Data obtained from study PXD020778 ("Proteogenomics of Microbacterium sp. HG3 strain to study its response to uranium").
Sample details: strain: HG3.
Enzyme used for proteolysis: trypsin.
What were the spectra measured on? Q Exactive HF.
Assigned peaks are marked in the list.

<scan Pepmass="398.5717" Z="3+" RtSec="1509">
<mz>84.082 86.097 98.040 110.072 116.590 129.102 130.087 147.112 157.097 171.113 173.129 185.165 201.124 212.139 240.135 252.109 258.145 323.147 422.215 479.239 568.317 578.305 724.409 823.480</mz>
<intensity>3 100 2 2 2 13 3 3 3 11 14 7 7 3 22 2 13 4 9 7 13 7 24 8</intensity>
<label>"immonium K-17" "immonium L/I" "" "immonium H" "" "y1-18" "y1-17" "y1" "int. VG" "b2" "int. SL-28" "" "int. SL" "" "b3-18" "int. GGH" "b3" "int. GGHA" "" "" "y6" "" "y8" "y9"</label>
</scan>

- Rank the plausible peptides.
  LGSLVGVGGHAVK - firm, 99%

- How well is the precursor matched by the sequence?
  The theoretical m/z is 398.5715, which gives an error of +0.4 ppm.

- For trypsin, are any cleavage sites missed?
  Count: 0.